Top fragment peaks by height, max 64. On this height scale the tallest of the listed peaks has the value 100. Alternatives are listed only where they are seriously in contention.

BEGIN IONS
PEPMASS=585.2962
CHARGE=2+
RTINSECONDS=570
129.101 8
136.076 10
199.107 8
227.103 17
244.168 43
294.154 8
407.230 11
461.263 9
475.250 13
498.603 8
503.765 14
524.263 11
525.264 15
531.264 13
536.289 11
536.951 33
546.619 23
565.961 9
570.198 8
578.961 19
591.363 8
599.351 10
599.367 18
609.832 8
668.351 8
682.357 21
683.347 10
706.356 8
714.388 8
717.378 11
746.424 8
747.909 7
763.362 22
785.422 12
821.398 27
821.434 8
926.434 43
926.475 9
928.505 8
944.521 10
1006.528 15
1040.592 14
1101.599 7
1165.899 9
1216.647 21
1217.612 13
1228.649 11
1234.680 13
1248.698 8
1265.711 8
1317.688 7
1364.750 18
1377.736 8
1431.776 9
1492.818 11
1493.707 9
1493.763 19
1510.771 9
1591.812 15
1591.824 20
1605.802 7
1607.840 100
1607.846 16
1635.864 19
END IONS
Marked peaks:
mz,ion
129.10,y1-H2O
136.08,imm. Y
244.17,y2
407.23,y3
475.25,y8 2+
503.77,y9 2+
763.36,b7
821.40,y7
926.43,b8
1006.53,y9
Potential peptides: {"YGKDDALYPK": "99%"}
Chemical formula: C54H80N12O17
Theoretical neutral mass: 1168.5764 Da
Precursor error: +1.2 ppm
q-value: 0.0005
Source protein: Inactive glutathione S-transferase D3 (GstD3, Q9VG97)
Neutral mass: 1168.578 Da
Residues whose order the peaks leave open: D4-L7, P9-K10

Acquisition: The protease used was trypsin. Instrument of acquisition: Q Exactive HF.